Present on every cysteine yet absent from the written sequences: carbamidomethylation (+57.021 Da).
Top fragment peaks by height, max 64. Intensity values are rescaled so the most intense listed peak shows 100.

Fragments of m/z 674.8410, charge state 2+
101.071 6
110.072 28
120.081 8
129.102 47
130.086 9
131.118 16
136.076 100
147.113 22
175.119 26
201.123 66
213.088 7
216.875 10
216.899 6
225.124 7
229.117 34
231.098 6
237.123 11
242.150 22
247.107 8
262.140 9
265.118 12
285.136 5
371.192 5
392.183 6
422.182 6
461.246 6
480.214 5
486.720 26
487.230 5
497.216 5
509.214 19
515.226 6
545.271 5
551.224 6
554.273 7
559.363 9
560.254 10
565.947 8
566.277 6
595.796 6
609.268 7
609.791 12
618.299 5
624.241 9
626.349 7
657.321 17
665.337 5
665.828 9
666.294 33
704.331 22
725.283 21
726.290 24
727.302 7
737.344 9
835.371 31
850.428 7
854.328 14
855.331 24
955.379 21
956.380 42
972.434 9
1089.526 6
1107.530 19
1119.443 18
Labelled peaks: 101.071 [imm(Q)]; 129.102 [y1-H2O]; 130.086 [y1-NH3]; 147.113 [y1]; 225.124 [b2-NH3]; 242.150 [b2]; 262.140 [y2]; 371.192 [b3]; 480.214 [y4]; 545.271 [y9-H2O++]; 554.273 [y9++]; 609.791 [y10-NH3++]; 618.299 [y10++]; 665.828 [p-H2O++]; 737.344 [y6]; 850.428 [y7]; 1089.526 [y9-H2O]; 1107.530 [y9]
Rank 1: LQEQLKEMSDK, firm
PTMs: none
Elemental formula: C56H97N15O21S
Theoretical neutral mass: 1347.6704 Da
Explained intensity: 21%
Cleavages seen: 8 of 10
Stretches of unproven order: K6-E7, M8-S9
Apparently also in the isolation window: DLYTETDSSCR, 2+, precursor 673.78. Ions: 175.119 [y1]; 229.117 [b2]; 392.183 [b3]; 422.182 [y3]; 509.214 [y4]; 624.241 [y5]; 725.283 [y6]; 854.328 [y7]; 955.379 [y8]

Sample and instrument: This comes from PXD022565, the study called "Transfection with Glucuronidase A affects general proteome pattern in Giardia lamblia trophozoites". The sample derives from Giardia duodenalis assemblage B. Sample details: strain: WBC6; material: trophozoites; genotype: wild type (untransfected); medium: modified TYI-S-33. The proteins underwent trypsin digestion. Run on Q Exactive HF, fragmented with HCD.